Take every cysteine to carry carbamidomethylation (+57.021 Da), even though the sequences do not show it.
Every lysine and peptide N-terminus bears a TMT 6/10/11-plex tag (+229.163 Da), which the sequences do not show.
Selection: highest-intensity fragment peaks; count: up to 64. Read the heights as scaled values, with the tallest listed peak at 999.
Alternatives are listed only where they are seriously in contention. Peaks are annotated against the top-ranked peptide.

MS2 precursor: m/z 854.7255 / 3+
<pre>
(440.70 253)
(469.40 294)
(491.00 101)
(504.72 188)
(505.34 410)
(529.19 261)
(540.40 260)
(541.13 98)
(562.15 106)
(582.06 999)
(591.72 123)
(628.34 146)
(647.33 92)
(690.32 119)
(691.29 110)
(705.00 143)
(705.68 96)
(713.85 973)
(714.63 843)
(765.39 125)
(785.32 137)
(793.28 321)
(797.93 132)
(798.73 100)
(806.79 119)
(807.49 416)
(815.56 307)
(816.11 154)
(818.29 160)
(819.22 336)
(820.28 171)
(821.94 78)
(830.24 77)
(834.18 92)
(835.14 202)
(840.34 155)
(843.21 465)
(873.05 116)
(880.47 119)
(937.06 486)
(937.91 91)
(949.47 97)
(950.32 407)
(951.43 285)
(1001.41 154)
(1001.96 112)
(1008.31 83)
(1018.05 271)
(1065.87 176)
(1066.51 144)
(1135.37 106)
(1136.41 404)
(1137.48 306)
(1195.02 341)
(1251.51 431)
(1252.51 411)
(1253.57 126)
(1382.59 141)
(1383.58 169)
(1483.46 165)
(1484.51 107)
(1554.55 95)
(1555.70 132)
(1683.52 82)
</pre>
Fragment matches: y5 at 690.32 | y6 +E at 819.22 | y7 +M at 950.32 | y8 +W at 1136.41 | y9 +D at 1251.51 | y10 +M at 1382.59 | y11 +T at 1483.46 | y12 +A at 1554.55 | b3 +IGE at 529.19 | b4 +V at 628.34 | b5 +H at 765.39 | b6 +D at 880.47 | b6++ at 440.70 | b7++ +G at 469.40 | b8++ +A at 504.72 | b9++ +A at 540.40 | b12++ +TMD at 713.85 | b13++ +W at 806.79 | b15++ +ME at 937.06 | b16++ +Q[Deamidated] at 1001.41 | b17++ +E at 1065.87 | b19++ +QE at 1195.02 | b11-H2O++ at 647.33 | b12-H2O++ at 705.00 | b13-H2O++ at 797.93 | b8 or y17-H2O++ at 1008.31 | y6 isotope at 820.28 | y7 isotope at 951.43 | y8 isotope at 1137.48 | y9 isotope at 1252.51 | y11 isotope at 1484.51
Rank 1: IGEVHDGAATMDWMEQ[Deamidated]EQER (confidence 0.65); alternatively IGEVHDGAATMDWMEQEQ[Deamidated]ER (confidence 0.30)
From protein: Elongation factor G (fusA, P0A6N0)
Organism: Escherichia coli
Observed mass: 2561.155 Da

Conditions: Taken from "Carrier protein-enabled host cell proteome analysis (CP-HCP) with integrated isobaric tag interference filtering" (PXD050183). The sample analysed here came from Escherichia coli. Sample details: strain: DH5-alpha; material: cell lysate digest; medium: LB broth. Proteolysis was carried out with trypsin. MS instrument: Orbitrap Fusion | fragmentation: CID. MS2 resolution: low (0.5 m/z tolerance).